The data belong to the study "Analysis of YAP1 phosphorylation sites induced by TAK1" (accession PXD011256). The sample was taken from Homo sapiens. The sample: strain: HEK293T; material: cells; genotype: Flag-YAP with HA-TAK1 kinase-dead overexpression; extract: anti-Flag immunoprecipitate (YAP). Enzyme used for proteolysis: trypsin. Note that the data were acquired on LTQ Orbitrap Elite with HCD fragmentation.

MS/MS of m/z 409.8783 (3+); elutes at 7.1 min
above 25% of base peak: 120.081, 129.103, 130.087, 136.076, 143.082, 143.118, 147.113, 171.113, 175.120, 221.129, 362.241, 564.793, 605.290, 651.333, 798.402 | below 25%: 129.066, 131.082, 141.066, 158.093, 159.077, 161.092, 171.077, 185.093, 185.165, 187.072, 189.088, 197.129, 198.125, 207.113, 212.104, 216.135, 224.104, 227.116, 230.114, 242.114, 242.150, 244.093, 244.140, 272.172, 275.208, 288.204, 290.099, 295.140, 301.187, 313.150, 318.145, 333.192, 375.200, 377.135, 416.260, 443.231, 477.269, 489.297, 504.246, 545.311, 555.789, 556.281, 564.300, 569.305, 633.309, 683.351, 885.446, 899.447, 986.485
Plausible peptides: {"VAASTFSSDSKK": "firm"}
Modifications: none
Molecular formula: C52H86N14O20
Theoretical neutral mass: 1226.6143 Da
Explained intensity: 49%
Bond coverage: 10 of 11
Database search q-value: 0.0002
Protein match: U3 small nucleolar RNA-associated protein 18 homolog (UTP18, Q9Y5J1)
Location: 385-396
Organism: Homo sapiens
Residues whose order the peaks leave open: V1-A2
Peak identities:
Imm-F	120.081
y1-H2O	129.103
y1-NH3	130.087
a2	143.118
y1	147.113
b2	171.113
internal-AAS-H2O	212.104
internal-AAS	230.114
b3	242.150
y2	275.208
internal-SSD	290.099
y3	362.241
internal-SSDS	377.135
y4	477.269
y5	564.300
y6	651.333
y7	798.402
y8	899.447
y9	986.485